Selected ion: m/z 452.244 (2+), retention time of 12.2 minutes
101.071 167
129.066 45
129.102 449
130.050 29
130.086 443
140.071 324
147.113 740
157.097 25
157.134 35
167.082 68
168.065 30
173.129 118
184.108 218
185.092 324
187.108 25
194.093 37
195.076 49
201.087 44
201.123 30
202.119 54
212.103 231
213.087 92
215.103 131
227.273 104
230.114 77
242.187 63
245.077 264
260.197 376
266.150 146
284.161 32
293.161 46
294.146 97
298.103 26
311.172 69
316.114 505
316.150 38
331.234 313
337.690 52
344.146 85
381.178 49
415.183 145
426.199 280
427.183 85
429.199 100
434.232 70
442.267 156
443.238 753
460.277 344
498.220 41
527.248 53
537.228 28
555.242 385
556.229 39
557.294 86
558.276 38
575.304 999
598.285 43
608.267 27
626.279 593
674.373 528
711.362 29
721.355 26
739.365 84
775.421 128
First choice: QTVDEALK - very high, 99%
Modified residues: none | Molecular formula: C38H66N10O15 | Explained intensity: 82% | Cleavages seen: 7 of 7 | Neutral mass: 902.473 Da | Order not shown by the fragments: none
Ion assignments:
- 101.071: a1
- 129.102: y1-18
- 130.086: y1-17
- 147.113: y1
- 173.129: TV-28 internal
- 187.108: VD-28 internal
- 201.087: EA internal
- 201.123: TV internal
- 202.119: a2
- 212.103: b2-18
- 213.087: b2-17
- 215.103: VD internal
- 230.114: b2
- 242.187: y2-18
- 245.077: DE internal
- 260.197: y2
- 298.103: DEA-18 internal
- 311.172: b3-18
- 316.114: DEA internal
- 316.150: TVD internal
- 331.234: y3
- 337.690: y6^2
- 344.146: VDE internal
- 415.183: VDEA internal
- 426.199: b4-18
- 427.183: b4-17
- 429.199: DEAL internal
- 442.267: y4-18
- 443.238: precursor-18^2
- 460.277: y4
- 555.242: b5-18
- 556.229: b5-17
- 557.294: y5-18
- 558.276: y5-17
- 575.304: y5
- 626.279: b6-18
- 674.373: y6
- 739.365: b7-18
- 775.421: y7

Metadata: Protease for the digest: trypsin. The fragments were produced by HCD.